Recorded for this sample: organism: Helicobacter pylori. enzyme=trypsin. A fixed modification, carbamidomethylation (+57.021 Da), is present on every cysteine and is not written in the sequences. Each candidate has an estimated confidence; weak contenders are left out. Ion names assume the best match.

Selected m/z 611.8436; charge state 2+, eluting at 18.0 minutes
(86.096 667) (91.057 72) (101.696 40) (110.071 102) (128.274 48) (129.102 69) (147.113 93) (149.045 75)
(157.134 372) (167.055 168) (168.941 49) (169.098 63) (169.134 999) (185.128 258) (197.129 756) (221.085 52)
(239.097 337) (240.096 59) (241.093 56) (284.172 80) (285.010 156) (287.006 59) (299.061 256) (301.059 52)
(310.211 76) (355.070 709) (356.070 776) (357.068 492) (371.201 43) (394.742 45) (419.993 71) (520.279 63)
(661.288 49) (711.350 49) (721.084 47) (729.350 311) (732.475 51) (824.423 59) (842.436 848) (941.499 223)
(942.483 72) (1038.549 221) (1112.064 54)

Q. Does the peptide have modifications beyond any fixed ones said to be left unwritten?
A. No modification to report.

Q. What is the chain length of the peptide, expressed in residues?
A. Its length is 11 residues.

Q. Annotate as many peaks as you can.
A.
| m/z | ion |
|---|---|
| 86.096 | imm(L/I) |
| 110.071 | imm(H) |
| 129.102 | y1-H2O |
| 147.113 | y1 |
| 157.134 | a2 |
| 185.128 | b2 |
| 284.172 | y2 |
| 310.211 | int(PVI) |
| 371.201 | y3 |
| 711.350 | y6-H2O |
| 729.350 | y6 |
| 824.423 | y7-H2O |
| 842.436 | y7 |
| 941.499 | y8 |
| 1038.549 | y9 |

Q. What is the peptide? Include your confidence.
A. IAPVIEQTSHK - very high, 99%

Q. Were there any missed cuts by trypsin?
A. There are none.

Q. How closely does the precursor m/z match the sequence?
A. theoretical_mz=611.8431; error=+0.7 ppm.

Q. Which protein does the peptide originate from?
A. Beta sliding clamp (dnaN, O25242, Helicobacter pylori), residues 141 to 151.

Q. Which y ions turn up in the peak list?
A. y1, y2, y3, y6, y7, y8 and y9.